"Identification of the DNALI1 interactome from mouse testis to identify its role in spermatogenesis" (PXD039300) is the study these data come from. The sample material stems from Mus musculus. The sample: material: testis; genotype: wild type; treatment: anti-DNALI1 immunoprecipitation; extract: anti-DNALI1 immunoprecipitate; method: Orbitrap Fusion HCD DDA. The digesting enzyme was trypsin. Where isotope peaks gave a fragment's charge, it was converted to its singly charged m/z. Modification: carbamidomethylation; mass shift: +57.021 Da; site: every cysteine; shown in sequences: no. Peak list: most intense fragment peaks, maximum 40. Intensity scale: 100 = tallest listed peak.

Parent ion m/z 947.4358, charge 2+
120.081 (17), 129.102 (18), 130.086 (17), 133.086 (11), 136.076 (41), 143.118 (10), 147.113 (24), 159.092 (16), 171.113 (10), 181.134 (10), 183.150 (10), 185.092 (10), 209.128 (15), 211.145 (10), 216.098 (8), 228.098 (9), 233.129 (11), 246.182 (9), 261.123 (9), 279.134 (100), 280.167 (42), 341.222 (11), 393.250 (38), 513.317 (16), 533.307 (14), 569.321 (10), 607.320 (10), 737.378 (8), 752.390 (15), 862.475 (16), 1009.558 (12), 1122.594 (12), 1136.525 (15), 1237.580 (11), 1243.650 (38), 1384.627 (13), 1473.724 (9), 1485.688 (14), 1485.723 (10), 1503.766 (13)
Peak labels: [(120.08, "imm. F"), (129.10, "y1-18"), (130.09, "y1-17"), (136.08, "imm. Y"), (147.11, "y1"), (159.09, "imm. W"), (228.10, "b3-18"), (246.18, "y2"), (569.32, "y4"), (1136.53, "y8"), (1237.58, "y9"), (1384.63, "y10"), (1485.69, "y11")]
First choice: TSGYTFTSYWMHWVK
Assignment confidence: very high, 99%
Other contenders: none in contention
Chemical formula: C91H120N20O23S
Calculated monoisotopic mass: 1892.8556 Da
Error: +0.8 ppm
Taxon: Mus musculus
Neutral mass: 1892.857 Da
Residues whose order the peaks leave open: T1-Y4, S8-M11, H12-W13